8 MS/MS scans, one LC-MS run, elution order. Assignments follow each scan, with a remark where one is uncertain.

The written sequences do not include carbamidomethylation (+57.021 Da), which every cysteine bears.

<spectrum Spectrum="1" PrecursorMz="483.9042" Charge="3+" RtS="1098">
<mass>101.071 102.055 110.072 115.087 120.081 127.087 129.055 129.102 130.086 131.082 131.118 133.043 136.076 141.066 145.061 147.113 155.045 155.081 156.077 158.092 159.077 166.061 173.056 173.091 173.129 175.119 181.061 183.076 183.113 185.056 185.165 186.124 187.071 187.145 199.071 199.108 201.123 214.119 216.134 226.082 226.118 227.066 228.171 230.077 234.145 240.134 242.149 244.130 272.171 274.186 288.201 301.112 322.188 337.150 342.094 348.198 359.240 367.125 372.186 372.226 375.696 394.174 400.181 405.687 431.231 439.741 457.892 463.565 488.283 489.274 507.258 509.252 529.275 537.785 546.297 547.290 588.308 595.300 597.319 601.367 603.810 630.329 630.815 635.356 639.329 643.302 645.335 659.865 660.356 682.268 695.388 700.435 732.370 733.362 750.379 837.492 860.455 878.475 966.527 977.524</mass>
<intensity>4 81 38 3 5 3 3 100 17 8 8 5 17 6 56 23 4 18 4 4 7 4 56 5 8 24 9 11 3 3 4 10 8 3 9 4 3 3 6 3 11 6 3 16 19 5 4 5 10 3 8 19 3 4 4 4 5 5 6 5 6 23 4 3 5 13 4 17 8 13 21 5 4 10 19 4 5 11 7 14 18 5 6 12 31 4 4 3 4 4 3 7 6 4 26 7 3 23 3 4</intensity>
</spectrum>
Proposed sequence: [Carbamyl]-EADNVKDKLCSK
Estimated confidence: 0.99
Share of listed intensity explained: 58%
Bond coverage: 11 of 11
Protein match: Protein canopy homolog 2 (CNPY2, Q9Y2B0)
Organism: Homo sapiens
Stretches of unproven order: none
Fragment matches: 129.102 is y1-H2O, 102.055 is E immonium, 173.056 is b1, 145.061 is a1, 639.329 is y11^2+, 750.379 is y6, 147.113 is y1, 394.174 is y3, 878.475 is y7, 507.258 is y4, 234.145 is y2, 546.297 is y9^2+, 301.112 is internal-ADN, 603.810 is y10^2+, 130.086 is y1-NH3, 439.741 is y7^2+, 489.274 is y8^2+, 635.356 is y5, 595.300 is y10-NH3^2+, 537.785 is y9-NH3^2+, 732.370 is y6-H2O, 630.815 is y11-NH3^2+, 216.134 is y2-H2O, 375.696 is y6^2+, 133.043 is C(cam) immonium, 372.226 is internal-KDK, 630.329 is y11-H2O^2+, 431.231 is y7-NH3^2+, 400.181 is internal-ADNV, 226.082 is b2-H2O

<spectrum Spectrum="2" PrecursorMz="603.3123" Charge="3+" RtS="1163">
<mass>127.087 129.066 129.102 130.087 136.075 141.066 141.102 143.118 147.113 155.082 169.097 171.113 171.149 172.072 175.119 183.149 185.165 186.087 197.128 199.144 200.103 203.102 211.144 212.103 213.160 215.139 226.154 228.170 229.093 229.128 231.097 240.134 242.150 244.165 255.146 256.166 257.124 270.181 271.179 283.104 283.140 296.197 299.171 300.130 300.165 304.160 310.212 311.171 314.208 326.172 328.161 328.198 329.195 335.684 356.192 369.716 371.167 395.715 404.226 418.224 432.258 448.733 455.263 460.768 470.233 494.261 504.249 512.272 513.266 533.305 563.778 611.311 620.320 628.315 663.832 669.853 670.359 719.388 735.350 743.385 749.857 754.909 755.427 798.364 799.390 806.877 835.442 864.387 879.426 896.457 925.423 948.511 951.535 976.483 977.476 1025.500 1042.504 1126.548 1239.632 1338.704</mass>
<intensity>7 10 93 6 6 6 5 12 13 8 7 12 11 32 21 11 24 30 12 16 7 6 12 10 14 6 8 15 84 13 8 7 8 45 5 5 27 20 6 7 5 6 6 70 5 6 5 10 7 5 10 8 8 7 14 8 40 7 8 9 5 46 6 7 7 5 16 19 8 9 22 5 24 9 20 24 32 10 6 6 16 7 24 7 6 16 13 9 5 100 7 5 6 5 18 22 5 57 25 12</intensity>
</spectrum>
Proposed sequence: [Carbamyl]-AGGAAVVITEPEHTKER
Estimated confidence: 0.99
Share of listed intensity explained: 60%
Bond coverage: 14 of 16
Protein match: Protein RCC2 (RCC2, Q9P258)
Organism: Homo sapiens
Stretches of unproven order: A1-G2, P11-E12
Fragment matches: 896.457 is y7, 229.093 is b3, 300.130 is b4, 1126.548 is y9, 448.733 is y7^2+, 371.167 is b5, 670.359 is y5, 172.072 is b2, 186.087 is internal-GGA, 257.124 is internal-GGAA, 1239.632 is y10, 620.320 is y10^2+, 669.853 is y11^2+, 185.165 is internal-VI-CO, 1025.500 is y8, 563.778 is y9^2+, 175.119 is y1, 270.181 is internal-AVV, 504.249 is y8-H2O^2+, 199.144 is internal-VV, 213.160 is internal-VI, 171.113 is internal-AV, 143.118 is internal-AV-CO, 197.128 is internal-IT-H2O, 1338.704 is y11, 171.149 is internal-VV-CO, 129.066 is internal-GA, 719.388 is y12^2+, 533.305 is y4, 242.150 is internal-AAV, 231.097 is internal-TE, 200.103 is internal-GAA, 470.233 is b6, 335.684 is y5^2+, 754.909 is y13^2+, 314.208 is internal-VIT, 299.171 is internal-GAAV, 215.139 is internal-IT, 296.197 is internal-VIT-H2O, 203.102 is internal-TE-CO, 304.160 is y2, 611.311 is y10-H2O^2+, 432.258 is y3, 879.426 is y7-NH3

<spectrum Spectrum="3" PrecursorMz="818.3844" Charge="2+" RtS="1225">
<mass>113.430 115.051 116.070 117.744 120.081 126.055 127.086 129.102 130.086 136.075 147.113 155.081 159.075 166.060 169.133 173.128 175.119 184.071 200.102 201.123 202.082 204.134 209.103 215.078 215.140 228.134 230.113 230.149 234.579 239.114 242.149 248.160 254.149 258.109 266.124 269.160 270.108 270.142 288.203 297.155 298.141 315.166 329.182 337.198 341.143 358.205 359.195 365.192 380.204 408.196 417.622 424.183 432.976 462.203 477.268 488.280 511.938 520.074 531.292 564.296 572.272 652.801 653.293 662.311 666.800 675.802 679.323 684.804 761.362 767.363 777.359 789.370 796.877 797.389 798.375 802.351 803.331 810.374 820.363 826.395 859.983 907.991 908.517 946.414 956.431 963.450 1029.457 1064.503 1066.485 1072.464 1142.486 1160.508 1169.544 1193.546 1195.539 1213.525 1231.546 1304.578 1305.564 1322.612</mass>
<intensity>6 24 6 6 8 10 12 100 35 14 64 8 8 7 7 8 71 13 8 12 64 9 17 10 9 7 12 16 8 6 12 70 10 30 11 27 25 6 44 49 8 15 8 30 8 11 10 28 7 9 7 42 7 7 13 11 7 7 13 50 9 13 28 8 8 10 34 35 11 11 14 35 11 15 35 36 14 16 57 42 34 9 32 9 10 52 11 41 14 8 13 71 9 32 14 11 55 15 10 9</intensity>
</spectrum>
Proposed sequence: [Carbamyl]-ASLQETHFDSTQTK
Estimated confidence: 0.99
Share of listed intensity explained: 41%
Bond coverage: 12 of 13
Protein match: UBX domain-containing protein 7 (UBXN7, O94888)
Organism: Homo sapiens
Stretches of unproven order: T11-Q12
Fragment matches: 129.102 is y1-H2O, 248.160 is y2, 147.113 is y1, 202.082 is b2, 963.450 is y8, 564.296 is y5, 297.155 is b3-H2O, 826.395 is y7, 1064.503 is y9, 130.086 is y1-NH3, 679.323 is y6, 1193.546 is y10, 115.051 is b1, 810.374 is b7, 230.149 is y2-H2O, 1304.578 is y11-NH3, 315.166 is b3, 184.071 is b2-H2O, 652.801 is y11-NH3^2+, 1142.486 is b10-NH3, 477.268 is y4, 761.362 is y13^2+, 358.205 is y3-H2O, 359.195 is y3-NH3, 946.414 is y8-NH3, 572.272 is b5, 329.182 is internal-SLQ, 1072.464 is b9, 120.081 is F immonium

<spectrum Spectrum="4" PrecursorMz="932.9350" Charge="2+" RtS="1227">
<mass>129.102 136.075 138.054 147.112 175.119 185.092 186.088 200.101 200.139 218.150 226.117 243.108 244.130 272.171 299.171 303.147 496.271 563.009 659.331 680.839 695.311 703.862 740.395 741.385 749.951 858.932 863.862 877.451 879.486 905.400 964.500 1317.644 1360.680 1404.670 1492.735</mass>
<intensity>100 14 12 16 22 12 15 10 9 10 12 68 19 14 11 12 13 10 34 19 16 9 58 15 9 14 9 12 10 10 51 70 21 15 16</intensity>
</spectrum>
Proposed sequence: [Carbamyl]-AAGMSSPGAQSHPEELPR
Estimated confidence: 0.99
Share of listed intensity explained: 44%
Bond coverage: 8 of 17
Protein match: Unconventional myosin-IXb (MYO9B, Q13459)
Organism: Homo sapiens
Stretches of unproven order: A1-A2, M4-S5, P7-S11, P13-L16
Fragment matches: 1317.644 is y12, 243.108 is b3, 740.395 is y6, 659.331 is y12^2+, 175.119 is y1, 186.088 is b2, 1404.670 is y13, 272.171 is y2, 877.451 is y7, 185.092 is internal-SP, 226.117 is internal-PGA, 200.101 is internal-AQ

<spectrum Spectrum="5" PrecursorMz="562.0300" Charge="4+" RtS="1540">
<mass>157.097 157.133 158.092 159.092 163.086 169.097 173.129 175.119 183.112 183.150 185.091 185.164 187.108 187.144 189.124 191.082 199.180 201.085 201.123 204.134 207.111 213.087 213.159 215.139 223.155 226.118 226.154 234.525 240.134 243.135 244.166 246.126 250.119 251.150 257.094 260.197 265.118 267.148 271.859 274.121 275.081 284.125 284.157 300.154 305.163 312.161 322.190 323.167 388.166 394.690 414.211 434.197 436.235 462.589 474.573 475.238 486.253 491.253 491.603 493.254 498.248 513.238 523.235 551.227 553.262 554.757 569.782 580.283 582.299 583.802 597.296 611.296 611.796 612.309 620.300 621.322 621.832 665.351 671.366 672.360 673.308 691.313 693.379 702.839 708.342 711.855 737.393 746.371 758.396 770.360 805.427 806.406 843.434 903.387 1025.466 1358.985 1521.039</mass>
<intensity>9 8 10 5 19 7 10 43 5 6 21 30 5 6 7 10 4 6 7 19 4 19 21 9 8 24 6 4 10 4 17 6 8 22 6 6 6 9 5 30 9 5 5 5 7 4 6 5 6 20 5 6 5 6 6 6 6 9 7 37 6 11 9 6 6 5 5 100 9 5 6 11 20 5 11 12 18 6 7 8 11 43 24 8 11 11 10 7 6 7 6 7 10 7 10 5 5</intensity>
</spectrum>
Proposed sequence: LCNYLSHHLTISPQSGNFR at M+1
Estimated confidence: 0.90
Share of listed intensity explained: 39%
Bond coverage: 12 of 18
Protein match: Polyadenylate-binding protein-interacting protein 1 (PAIP1, Q9H074)
Organism: Homo sapiens
Stretches of unproven order: L1-C2, L5-H8, I11-P13
Fragment matches: 580.283 is y5, 691.313 is y6-NH3, 175.119 is y1, 493.254 is y4, 274.121 is b2, 394.690 is y7-NH3^2+, 611.796 is b10-NH3^2+, 708.342 is y6, 513.238 is b8^2+, 620.300 is b10^2+, 611.296 is b10-H2O^2+, 711.855 is b12-NH3^2+, 158.092 is y1-NH3, 1025.466 is b8, 523.235 is a4, 305.163 is y2-NH3, 246.126 is a2, 322.190 is y2, 551.227 is b4, 388.166 is b3, 569.782 is b9^2+, 436.235 is y3

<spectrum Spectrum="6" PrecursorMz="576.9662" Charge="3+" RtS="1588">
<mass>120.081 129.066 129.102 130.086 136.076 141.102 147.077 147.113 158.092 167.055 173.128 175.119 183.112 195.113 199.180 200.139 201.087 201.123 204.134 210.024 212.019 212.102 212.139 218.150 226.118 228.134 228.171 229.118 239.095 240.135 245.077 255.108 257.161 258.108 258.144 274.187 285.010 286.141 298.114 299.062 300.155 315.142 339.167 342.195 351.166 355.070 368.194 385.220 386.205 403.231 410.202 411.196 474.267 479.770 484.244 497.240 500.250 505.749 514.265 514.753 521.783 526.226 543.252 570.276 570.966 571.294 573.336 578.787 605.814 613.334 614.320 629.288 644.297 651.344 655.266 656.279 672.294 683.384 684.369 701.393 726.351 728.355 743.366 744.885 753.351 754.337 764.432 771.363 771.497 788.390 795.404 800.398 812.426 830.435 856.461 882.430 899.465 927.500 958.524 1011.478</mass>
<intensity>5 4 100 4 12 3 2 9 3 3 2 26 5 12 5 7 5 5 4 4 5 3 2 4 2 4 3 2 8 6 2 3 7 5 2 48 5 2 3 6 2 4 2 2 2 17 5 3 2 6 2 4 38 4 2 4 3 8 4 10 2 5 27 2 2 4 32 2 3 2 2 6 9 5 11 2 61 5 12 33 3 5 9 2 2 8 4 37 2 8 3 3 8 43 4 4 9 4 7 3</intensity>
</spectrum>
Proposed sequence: [Carbamyl]-DRLDEVKEQVAEVR
Estimated confidence: 0.99
Share of listed intensity explained: 65%
Bond coverage: 12 of 13
Protein match: Apolipoprotein E (APOE, P02649)
Organism: Homo sapiens
Stretches of unproven order: D1-R2
Fragment matches: 672.294 is b5, 274.187 is y2, 830.435 is y7, 474.267 is y4, 771.363 is b6, 701.393 is y6, 573.336 is y5, 543.252 is b4, 175.119 is y1, 684.369 is y6-NH3, 655.266 is b5-NH3, 514.753 is b8^2+, 899.465 is b7, 743.366 is a6, 644.297 is a5, 754.337 is b6-NH3, 505.749 is b8-H2O^2+, 812.426 is y7-H2O, 958.524 is y8, 200.139 is internal-QV-CO, 257.161 is y2-NH3, 403.231 is y3, 240.135 is internal-KE-H2O, 728.355 is b12^2+, 526.226 is b4-NH3, 258.108 is internal-EQ, 683.384 is y6-H2O, 201.123 is internal-LD-CO, 201.087 is internal-AE, 651.344 is y11^2+, 479.770 is y8^2+, 571.294 is prec-NH3^3+, 882.430 is b7-NH3, 411.196 is b3-NH3, 315.142 is b2, 514.265 is internal-RLDE, 228.134 is internal-QV, 1011.478 is b8-NH3, 158.092 is y1-NH3, 298.114 is b2-NH3, 228.171 is internal-VK, 385.220 is y3-H2O, 258.144 is internal-KE, 300.155 is internal-VAE, 342.195 is y6-H2O^2+, 753.351 is b6-H2O, 386.205 is y3-NH3, 245.077 is internal-DE, 578.787 is b9^2+, 570.966 is prec-H2O^3+, 229.118 is internal-LD

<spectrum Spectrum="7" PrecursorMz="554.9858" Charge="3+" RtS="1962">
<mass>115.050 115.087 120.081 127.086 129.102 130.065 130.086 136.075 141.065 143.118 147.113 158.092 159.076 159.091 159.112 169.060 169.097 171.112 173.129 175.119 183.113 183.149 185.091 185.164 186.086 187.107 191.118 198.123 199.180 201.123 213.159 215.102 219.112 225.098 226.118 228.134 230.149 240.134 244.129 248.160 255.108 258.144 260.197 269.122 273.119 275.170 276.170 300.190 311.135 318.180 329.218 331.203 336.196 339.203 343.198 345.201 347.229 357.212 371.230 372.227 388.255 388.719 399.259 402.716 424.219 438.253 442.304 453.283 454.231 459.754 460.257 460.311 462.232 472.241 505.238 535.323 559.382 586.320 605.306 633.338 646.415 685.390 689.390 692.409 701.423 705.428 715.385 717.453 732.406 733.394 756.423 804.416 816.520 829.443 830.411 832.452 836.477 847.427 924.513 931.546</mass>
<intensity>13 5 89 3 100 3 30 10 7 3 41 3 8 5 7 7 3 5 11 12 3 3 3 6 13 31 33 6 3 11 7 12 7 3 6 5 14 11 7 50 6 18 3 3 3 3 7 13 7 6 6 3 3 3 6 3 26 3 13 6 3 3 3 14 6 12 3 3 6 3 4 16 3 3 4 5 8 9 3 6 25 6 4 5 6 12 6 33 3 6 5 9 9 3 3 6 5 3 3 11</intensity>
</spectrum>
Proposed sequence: [Carbamyl]-AFKDKVDVASVIVTK
Estimated confidence: 0.99
Share of listed intensity explained: 70%
Bond coverage: 13 of 14
Protein match: Signal recognition particle subunit SRP54 (SRP54, P61011)
Organism: Homo sapiens
Stretches of unproven order: K3-D4
Fragment matches: 129.102 is y1-H2O, 120.081 is F immonium, 248.160 is y2, 147.113 is y1, 717.453 is y7, 187.107 is internal-SV, 130.086 is y1-NH3, 347.229 is y3, 646.415 is y6, 258.144 is internal-VAS, 460.311 is y4, 230.149 is y2-H2O, 115.050 is b1, 300.190 is internal-SVI, 371.230 is internal-ASVI, 215.102 is internal-VD, 201.123 is internal-VT, 240.134 is internal-VAS-H2O, 931.546 is y9, 173.129 is internal-VT-CO, 816.520 is y8, 559.382 is y5, 159.076 is internal-AS, 159.112 is internal-SV-CO, 213.159 is internal-VI, 141.065 is internal-AS-H2O, 276.170 is internal-FK, 244.129 is internal-KD, 424.219 is b7^2+, 329.218 is y3-H2O, 185.164 is internal-VI-CO, 372.227 is internal-KDK, 715.385 is b6-NH3, 343.198 is internal-DKV, 633.338 is b5, 701.423 is y13^2+, 171.112 is internal-VA, 692.409 is y13-H2O^2+, 505.238 is b4, 357.212 is internal-VASV, 143.118 is internal-VA-CO, 183.113 is internal-VT-H2O, 169.097 is internal-SV-H2O, 847.427 is b7, 830.411 is b7-NH3, 399.259 is internal-SVIV, 442.304 is y4-H2O, 732.406 is b6

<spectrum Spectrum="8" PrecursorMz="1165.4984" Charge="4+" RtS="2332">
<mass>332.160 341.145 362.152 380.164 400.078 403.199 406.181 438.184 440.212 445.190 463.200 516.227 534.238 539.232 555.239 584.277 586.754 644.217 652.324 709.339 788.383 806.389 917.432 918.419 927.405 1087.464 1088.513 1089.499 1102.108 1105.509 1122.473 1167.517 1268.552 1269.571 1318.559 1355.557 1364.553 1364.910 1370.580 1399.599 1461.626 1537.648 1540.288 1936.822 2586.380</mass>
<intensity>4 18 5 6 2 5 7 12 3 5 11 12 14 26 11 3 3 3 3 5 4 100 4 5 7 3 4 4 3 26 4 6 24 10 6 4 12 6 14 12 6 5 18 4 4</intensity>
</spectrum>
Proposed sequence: MFTTAPDQVDKEDEDFQESNKMHSMNGFMYGNQPGLTMCK
Estimated confidence: 0.60
Other contenders: anything else, probability 0.40
Fragment matches: 806.389 is y7, 1105.509 is y10, 539.232 is y4, 1268.552 is y11, 341.145 is internal-PDQ, 534.238 is b5-H2O, 1399.599 is y12, 516.227 is y9-NH3^2+, 438.184 is y3, 555.239 is internal-PDQVD, 463.200 is b4-H2O, 1461.626 is b13-NH3, 380.164 is b3, 362.152 is b3-H2O, 709.339 is y6, 403.199 is internal-GLTM, 788.383 is y7-H2O, 917.432 is y8-NH3, 652.324 is y5, 1087.464 is b28^3+, 440.212 is internal-PDQV

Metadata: The sample was prepared from Homo sapiens. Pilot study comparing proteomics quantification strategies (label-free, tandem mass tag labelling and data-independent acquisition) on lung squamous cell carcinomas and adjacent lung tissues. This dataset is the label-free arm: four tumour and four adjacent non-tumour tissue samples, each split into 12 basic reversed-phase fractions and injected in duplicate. Recorded for this sample: material: lung tissue; clinical group: lung squamous cell carcinoma tumor; method: label-free LC-MS/MS, Q Exactive, basic reversed-phase fractionation; fraction: bRPLC fraction 02. The digestion used trypsin. How were the ions fragmented? By HCD.